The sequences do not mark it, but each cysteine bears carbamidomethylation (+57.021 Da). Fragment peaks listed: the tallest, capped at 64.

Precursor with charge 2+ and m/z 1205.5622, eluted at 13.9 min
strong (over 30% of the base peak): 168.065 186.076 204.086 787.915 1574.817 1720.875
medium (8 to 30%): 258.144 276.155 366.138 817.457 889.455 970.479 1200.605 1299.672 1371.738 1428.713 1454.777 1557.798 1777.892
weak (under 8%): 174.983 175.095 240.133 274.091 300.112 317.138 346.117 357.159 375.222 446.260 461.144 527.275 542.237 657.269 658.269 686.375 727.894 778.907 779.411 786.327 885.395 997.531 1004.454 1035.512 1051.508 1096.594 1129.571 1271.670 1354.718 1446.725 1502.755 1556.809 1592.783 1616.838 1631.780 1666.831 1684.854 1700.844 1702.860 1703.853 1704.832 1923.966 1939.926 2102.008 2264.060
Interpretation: CRPIN(+1038.38)ATLAVEK
Est. probability: 90%
Lower-ranked matches: none close
Modifications: an N-glycan of composition HexNAc2Hex3Fuc1 on N5; Chemical formula: C98H168N20O47S; Calculated mass: 2409.1091 Da; Precursor error: +0.3 ppm; Explained intensity: 72%; Residues whose order the peaks leave open: C1-R2, P3-I4, N5-L8, E11-K12
Marked peaks:
204.086	HexNAc oxonium
1574.817	Y1
168.065	HexNAc-2H2O oxonium
1720.875	Y1+Fuc
787.915	Y1++
186.076	HexNAc-H2O oxonium
889.455	Y2++
258.144	y2-H2O
276.155	y2
366.138	HexHexNAc oxonium
1371.738	Y0
1777.892	Y2
970.479	Y3++
446.260	y4
375.222	y3
1051.508	Y4++
317.138	b2
1923.966	Y2+Fuc
300.112	b2-NH3
686.375	Y0++
2102.008	Y4
997.531	b9
2264.060	Y5
527.275	b4
1096.594	b10

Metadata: Sample organism: Homo sapiens. Enzymatic digestion was performed using trypsin. Instrument used: Q Exactive. Fragmentation used: HCD.